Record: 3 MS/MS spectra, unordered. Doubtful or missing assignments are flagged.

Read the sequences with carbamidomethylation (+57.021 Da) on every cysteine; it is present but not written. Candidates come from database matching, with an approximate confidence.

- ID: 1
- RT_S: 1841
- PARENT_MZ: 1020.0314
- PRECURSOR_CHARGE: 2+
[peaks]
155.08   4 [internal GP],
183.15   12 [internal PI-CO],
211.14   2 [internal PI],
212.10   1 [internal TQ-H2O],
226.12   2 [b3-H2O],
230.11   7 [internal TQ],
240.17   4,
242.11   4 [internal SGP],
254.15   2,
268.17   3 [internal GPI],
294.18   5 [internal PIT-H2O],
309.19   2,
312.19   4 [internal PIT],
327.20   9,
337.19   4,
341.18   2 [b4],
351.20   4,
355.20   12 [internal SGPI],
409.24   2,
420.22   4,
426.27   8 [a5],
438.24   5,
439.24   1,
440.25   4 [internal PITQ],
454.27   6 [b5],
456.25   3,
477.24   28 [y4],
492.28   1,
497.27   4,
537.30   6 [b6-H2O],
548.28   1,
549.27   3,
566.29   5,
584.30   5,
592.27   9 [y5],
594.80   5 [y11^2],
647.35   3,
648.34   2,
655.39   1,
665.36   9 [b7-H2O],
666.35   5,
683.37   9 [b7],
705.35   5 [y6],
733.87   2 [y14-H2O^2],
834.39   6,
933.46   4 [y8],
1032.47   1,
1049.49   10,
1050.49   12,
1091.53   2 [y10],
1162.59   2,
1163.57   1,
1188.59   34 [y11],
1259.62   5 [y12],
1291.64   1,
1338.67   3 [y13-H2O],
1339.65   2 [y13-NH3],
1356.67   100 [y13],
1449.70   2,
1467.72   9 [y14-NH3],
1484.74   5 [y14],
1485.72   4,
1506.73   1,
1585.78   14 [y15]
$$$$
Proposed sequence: VSGPITQPAPGTVEIDSQSR
Confidence: 0.90
Close rivals: none
Molecular formula: C86H143N25O32
Cleavages seen: 11 of 19
Species: Myxococcus xanthus

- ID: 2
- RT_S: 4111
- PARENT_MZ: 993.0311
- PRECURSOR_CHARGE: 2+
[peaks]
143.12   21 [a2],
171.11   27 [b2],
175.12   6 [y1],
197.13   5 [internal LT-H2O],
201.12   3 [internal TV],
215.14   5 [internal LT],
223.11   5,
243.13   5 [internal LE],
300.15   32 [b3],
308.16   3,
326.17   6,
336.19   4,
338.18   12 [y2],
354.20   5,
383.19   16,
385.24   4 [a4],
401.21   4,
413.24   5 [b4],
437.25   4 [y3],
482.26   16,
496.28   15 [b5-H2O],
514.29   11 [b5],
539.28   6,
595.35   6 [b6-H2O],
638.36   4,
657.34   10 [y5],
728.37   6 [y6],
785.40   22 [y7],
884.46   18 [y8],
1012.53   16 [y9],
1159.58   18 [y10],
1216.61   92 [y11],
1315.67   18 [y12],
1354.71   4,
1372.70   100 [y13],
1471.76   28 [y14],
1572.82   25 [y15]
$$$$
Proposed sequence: GLELTVGVGFQVGAGYVYR
Confidence: 0.99
Close rivals: none
Molecular formula: C92H141N23O26
Cleavages seen: 16 of 18
Species: Myxococcus xanthus

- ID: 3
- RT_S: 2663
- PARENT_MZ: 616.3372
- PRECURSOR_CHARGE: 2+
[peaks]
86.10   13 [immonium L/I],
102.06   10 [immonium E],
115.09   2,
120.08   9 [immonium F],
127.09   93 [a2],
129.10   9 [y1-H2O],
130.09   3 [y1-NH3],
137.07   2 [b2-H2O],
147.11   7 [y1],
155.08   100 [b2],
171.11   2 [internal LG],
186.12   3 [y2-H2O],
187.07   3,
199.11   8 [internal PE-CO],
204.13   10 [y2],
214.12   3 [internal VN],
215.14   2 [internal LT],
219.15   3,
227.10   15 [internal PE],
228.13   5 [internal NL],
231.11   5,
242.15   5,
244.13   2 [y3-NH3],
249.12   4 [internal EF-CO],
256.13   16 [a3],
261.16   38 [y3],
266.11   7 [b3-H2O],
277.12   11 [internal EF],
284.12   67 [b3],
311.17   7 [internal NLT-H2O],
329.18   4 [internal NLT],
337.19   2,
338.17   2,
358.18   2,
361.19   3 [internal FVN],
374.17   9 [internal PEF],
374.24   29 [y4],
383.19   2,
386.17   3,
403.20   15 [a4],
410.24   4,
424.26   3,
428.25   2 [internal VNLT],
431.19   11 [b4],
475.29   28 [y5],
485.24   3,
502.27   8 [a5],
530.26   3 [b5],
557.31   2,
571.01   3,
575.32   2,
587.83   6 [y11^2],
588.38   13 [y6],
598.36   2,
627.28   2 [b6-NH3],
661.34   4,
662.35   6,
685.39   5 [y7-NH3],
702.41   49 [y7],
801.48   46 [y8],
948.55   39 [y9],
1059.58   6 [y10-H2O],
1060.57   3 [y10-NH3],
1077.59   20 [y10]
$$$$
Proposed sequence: GPEFVNLTLGGK
Confidence: 0.50
Close rivals: GPEFVNLTIGGK (confidence 0.50)
I/L variants: identical fragment masses.

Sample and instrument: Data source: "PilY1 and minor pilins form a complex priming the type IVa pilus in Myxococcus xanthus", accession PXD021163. In terms of species, the sample is from Myxococcus xanthus DK 1622. enzyme=trypsin. Recorded on Q Exactive.